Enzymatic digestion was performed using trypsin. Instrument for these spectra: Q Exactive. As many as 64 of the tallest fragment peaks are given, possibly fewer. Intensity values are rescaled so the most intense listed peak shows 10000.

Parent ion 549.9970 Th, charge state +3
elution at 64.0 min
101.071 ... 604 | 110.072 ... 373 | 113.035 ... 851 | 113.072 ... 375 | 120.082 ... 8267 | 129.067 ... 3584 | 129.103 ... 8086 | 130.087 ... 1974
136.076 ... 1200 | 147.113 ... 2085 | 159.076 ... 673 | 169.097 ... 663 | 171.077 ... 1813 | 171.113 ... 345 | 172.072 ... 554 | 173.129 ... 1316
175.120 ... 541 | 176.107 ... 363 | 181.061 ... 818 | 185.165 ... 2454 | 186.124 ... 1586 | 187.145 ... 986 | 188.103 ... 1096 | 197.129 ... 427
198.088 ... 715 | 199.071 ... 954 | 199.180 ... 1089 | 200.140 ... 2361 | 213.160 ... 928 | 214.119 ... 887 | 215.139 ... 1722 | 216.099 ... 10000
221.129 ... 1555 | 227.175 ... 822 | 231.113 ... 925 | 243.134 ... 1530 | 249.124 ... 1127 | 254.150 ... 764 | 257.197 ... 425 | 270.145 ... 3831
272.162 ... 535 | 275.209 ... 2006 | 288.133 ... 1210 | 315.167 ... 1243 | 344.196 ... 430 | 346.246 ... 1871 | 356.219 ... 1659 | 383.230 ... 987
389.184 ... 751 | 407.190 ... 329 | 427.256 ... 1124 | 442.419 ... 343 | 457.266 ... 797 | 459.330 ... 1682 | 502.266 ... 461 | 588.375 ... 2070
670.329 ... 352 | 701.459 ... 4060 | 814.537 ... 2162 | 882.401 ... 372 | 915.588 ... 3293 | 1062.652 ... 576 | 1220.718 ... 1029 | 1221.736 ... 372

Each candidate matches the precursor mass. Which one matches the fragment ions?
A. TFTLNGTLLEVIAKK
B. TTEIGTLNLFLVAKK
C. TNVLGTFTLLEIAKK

Choose C, TNVLGTFTLLEIAKK. Matched b and y ion counts: 5 for A, 3 for B and 12 for C.

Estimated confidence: secure
Ions assigned:
* 147.11 = y1 +K
* 275.21 = y2 +K
* 346.25 = y3 +A
* 459.33 = y4 +I
* 588.38 = y5 +E
* 701.46 = y6 +L
* 814.54 = y7 +L
* 915.59 = y8 +T
* 1062.65 = y9 +F
* 1220.72 = y11 +GT
* 216.10 = b2 +TN
* 315.17 = b3 +V
* 129.10 = y1-H2O
* 130.09 = y1-NH3
* 257.20 = y2-H2O
* 198.09 = b2-H2O
* 199.07 = b2-NH3
* 188.10 = a2
* 159.08 = int GT
* 171.11 = int LG
* 185.17 = int VL-CO
* 186.12 = int NV-CO
* 187.15 = int TL-CO
* 197.13 = int TL-H2O
* 199.18 = int LL-CO
* 200.14 = int AK
* 213.16 = int VL
* 214.12 = int NV
* 215.14 = int TL
* 221.13 = int TF-CO
* 227.18 = int LL
* 231.11 = int TF-H2O
* 243.13 = int LE
* 249.12 = int TF
* 254.15 = int LGT-H2O
* 272.16 = int LGT
* 356.22 = int LLE
* 427.26 = int LEIA
* 457.27 = int TLLE
* 120.08 = F immonium